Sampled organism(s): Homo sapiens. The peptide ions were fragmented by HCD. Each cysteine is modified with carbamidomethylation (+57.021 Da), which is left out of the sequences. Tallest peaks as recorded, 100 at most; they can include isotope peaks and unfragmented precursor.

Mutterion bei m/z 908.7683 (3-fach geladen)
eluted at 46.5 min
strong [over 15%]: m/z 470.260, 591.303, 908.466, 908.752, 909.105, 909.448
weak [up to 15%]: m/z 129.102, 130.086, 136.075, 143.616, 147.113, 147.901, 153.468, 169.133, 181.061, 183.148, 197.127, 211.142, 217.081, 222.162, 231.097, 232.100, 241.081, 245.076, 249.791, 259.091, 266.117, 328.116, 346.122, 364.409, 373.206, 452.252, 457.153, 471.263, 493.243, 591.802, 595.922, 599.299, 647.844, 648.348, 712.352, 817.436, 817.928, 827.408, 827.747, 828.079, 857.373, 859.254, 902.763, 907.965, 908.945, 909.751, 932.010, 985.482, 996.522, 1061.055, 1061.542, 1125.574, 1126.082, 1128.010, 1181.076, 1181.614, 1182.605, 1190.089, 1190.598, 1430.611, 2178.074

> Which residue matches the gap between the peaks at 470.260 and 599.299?
Difference 129.039, in line with glutamate (E) (residue mass 129.043).

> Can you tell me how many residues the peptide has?
The peptide is 23 residues long.

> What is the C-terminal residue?
Lysine, symbol K.

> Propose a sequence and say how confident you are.
DETEEEETKPIELPVKEEEPPEK
Confidence: high
Alternatives: none found

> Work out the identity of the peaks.
129.102 y1-H2O | 130.086 y1-NH3 | 147.113 y1 | 169.133 int. PV-CO | 183.148 int. PI-CO | 197.127 int. PV | 211.142 int. PI | 217.081 a2 | 231.097 int. ET | 232.100 int. ET 13C | 241.081 int. EE-H2O | 245.076 b2 | 259.091 int. EE | 328.116 b3-H2O | 346.122 b3 | 373.206 y3 | 452.252 y4-H2O | 457.153 b4-H2O | 470.260 y4 | 471.263 y4 13C | 493.243 y8^2 | 591.303 y10^2 | 591.802 y10^2 13C | 599.299 y5 | 647.844 y11^2 | 648.348 y11^2 13C | 712.352 int. PVKEEE | 817.436 y14^2 | 827.408 y21^3 | 827.747 y21^3 13C | 828.079 y21^3 13C2 | 857.373 y7 | 902.763 prec-H2O^3 | 932.010 y16^2 | 985.482 y8 | 996.522 y17^2 | 1061.055 y18^2 | 1125.574 y19^2 | 1126.082 y19^2 13C | 1128.010 b19^2 | 1181.076 y20-H2O^2 | 1181.614 y10 | 1190.089 y20^2 | 1190.598 y20^2 13C | 1430.611 b12